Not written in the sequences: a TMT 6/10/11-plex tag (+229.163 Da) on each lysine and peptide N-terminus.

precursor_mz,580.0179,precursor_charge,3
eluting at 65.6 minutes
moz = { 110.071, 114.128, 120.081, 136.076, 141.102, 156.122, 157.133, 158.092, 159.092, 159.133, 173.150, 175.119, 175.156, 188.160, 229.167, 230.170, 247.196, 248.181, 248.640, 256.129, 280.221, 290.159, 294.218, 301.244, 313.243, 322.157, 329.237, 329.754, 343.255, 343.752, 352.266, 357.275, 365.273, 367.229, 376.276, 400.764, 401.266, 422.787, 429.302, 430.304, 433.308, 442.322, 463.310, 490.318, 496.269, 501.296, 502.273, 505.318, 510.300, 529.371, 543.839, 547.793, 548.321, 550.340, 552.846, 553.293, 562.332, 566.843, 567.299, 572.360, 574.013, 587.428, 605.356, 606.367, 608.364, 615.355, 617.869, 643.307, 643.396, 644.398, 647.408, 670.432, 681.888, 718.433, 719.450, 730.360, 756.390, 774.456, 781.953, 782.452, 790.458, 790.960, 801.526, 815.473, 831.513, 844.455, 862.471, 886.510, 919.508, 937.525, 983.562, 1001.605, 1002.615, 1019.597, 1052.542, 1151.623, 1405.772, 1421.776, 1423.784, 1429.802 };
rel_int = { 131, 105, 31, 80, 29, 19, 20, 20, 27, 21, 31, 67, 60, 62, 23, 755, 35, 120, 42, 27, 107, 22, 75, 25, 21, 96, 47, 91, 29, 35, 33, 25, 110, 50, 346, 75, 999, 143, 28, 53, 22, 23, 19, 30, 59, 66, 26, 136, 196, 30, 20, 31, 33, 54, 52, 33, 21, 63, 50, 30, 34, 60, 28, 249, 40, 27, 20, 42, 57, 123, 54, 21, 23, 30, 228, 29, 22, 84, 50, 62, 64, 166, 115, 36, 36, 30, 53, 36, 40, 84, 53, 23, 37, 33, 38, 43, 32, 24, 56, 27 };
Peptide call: KVDW[Dioxidation]LTEK (confidence 90%)
Modifications: dioxidation on W4
Elemental formula: C71[13C]12H135N14[15N]3O22
Cleavages seen: 7 of 7
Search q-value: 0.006
Observed mass: 1737.032 Da
Order not fixed by the main ion series: none
What each peak is: y1+ at 376.276, y2+ at 505.318, y3+ at 606.367, y4+ at 719.450, y5+ at 937.525, y6+ at 1052.542, y7+ at 1151.623, b1+ at 587.428, b1++ at 294.218, b2++ at 343.752, b3+ at 801.526, b3++ at 401.266, b4+ at 1019.597, b4++ at 510.300, b5++ at 566.843, b7++ at 681.888, y5-H2O+ at 919.508, b4-H2O++ at 501.296, b6-H2O++ at 608.364, prec-H2O+++ at 574.013, imm W at 159.092, whole tag at 230.170

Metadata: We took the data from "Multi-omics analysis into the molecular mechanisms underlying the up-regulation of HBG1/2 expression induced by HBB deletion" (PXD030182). The origin of the sample is Homo sapiens. Experimental condition: strain: HUDEP2; material: cells; mixed conditions: wild type and HBB knockout. Enzyme: trypsin. Data were collected with HCD fragmentation on LTQ Orbitrap.